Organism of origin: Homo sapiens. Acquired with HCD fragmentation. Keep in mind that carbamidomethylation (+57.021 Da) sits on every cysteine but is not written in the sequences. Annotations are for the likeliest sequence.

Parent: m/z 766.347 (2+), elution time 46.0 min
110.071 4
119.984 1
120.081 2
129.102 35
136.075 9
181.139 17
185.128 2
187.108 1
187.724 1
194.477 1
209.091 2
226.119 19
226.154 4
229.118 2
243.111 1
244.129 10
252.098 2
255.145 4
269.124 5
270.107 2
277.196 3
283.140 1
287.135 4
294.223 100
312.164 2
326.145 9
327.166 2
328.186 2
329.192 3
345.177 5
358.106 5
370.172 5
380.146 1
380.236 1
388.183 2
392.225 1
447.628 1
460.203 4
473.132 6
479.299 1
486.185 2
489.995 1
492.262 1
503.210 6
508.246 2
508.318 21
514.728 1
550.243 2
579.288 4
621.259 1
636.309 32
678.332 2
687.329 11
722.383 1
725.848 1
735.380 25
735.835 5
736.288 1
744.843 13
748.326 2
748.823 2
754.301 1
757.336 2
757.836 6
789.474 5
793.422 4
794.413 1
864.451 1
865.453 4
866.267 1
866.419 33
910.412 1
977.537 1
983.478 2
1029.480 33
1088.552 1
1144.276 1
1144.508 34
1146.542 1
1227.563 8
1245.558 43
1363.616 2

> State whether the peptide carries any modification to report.
Yes. What should be reported: carbamylation on the N-terminus.

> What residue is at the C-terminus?
Arginine, symbol R.

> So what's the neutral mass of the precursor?
Take the m/z, subtract 1.00728, multiply what remains by 2, and you get 1530.679 Da.

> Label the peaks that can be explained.
  329.192 y3
  579.288 y5
  636.309 y6
  735.380 y7
  866.419 y8
  1029.480 y9
  1144.508 y10
  1245.558 y11
  687.329 y12++
  287.135 b2
  388.183 b3
  503.210 b4
  255.145 y2-NH3
  312.164 y3-NH3
  269.124 b2-H2O
  270.107 b2-NH3
  370.172 b3-H2O
  486.185 b4-NH3
  757.336 parent-H2O++
  757.836 parent-NH3++
  226.119 int VGS-H2O
  244.129 int VGS
  327.166 int KTD-H2O
  345.177 int KTD
  380.146 int TDY
  136.075 Y immonium

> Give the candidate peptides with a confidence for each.
[Carbamyl]-DKTDYMVGSYGPR (0.99)